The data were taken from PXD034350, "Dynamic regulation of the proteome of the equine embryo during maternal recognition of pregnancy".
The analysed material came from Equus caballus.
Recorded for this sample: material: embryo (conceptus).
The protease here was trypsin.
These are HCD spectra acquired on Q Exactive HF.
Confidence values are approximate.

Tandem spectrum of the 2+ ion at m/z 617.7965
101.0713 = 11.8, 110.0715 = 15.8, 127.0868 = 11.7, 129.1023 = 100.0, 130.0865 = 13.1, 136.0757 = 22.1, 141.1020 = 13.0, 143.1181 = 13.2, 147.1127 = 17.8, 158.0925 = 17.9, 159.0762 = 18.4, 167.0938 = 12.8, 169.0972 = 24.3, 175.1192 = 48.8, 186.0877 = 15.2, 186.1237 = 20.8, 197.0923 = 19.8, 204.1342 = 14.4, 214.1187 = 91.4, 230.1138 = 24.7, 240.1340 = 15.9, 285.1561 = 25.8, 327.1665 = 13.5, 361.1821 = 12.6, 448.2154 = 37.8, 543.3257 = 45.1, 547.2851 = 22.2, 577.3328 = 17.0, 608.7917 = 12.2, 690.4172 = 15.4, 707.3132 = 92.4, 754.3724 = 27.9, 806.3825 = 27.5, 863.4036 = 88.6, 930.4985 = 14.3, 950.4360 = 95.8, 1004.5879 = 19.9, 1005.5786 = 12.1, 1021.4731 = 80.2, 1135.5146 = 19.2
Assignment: VNASGVC[Carbamidomethyl]VSGER
Match probability: 99%
Could also be: nothing close
Error: +1.0 ppm | Cleavages seen: 10 of 11 | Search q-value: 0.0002
Fragment annotation: 158.0925 [y1-NH3]; 159.0762 [internal AS]; 175.1192 [y1]; 186.0877 [internal NA]; 186.1237 [a2]; 197.0923 [b2-NH3]; 214.1187 [b2]; 285.1561 [b3]; 361.1821 [y3]; 448.2154 [y4]; 547.2851 [y5]; 608.7917 [parent-H2O 2+]; 707.3132 [y6]; 806.3825 [y7]; 863.4036 [y8]; 950.4360 [y9]; 1021.4731 [y10]; 1135.5146 [y11]